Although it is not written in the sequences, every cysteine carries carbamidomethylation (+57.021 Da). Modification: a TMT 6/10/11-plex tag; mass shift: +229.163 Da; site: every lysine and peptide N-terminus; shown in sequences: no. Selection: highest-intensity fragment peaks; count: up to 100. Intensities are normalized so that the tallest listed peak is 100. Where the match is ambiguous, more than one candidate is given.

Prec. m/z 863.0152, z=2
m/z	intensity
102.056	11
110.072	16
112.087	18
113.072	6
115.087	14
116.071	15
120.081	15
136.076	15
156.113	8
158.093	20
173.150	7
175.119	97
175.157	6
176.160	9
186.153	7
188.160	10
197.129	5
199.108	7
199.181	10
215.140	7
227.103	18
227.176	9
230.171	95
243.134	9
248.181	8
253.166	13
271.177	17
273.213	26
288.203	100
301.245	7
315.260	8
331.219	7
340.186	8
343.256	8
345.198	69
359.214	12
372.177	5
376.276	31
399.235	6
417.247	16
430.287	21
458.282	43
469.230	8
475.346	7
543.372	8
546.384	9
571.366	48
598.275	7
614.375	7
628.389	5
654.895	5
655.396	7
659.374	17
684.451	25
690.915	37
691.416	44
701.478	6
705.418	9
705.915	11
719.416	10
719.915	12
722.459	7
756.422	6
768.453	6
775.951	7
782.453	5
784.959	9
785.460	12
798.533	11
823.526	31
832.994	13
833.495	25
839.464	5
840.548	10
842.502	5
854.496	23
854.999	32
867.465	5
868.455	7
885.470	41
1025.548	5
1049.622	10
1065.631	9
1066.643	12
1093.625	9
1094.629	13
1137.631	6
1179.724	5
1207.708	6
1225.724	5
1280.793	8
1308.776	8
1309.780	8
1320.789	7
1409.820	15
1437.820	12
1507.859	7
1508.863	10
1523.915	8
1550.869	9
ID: DILLRPELEELR
Match confidence: 99%
Other candidates: none
PTMs: only the fixed ones
Molecular formula: C74[13C]4H134N19[15N]O23
Calculated mass: 1724.0035 Da
Precursor mass error: +7.1 ppm
Bonds covered: 10 of 11
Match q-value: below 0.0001
Protein match: NADH-cytochrome b5 reductase 3 (Cyb5r3, Q9DCN2)
Taxon: Mus musculus
Neutral mass: 1724.016 Da
Order taken from the database: P6-E7
Peak annotations:
288.203  y2
175.119  y1
230.171  cleaved tag
345.198  b1
571.366  b3
691.416  y11²⁺+i
458.282  b2
885.470  y7
690.915  y11²⁺
854.999  p-NH3²⁺+i
823.526  b5-NH3
684.451  b4
854.496  p-NH3²⁺
430.287  a2
158.093  y1-NH3
112.087  imm(R-NH3)
227.103  PE internal
659.374  y5
271.177  y2-NH3
417.247  y3
1409.820  a10
719.915  b10²⁺+i
1066.643  b7
1437.820  b10
102.056  imm(E)
840.548  b5
1049.622  b7-NH3
719.416  b10²⁺
199.181  IL-CO internal
227.176  IL internal
243.134  EL internal
340.186  PEL internal
1309.780  b9+i
469.230  PELE internal
543.372  a3
1308.776  b9
655.396  b9²⁺+i
215.140  EL-CO internal
199.108  PE-CO internal
775.951  b11²⁺
598.275  PELEE internal
1137.631  y9-NH3
399.235  y3-H2O
1179.724  b8
372.177  ELE internal
654.895  b9²⁺
867.465  y7-H2O

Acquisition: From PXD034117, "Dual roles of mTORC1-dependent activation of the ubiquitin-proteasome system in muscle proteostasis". Sample source (organism): Mus musculus. The peptides result from digestion with trypsin. The instrument was Q Exactive HF.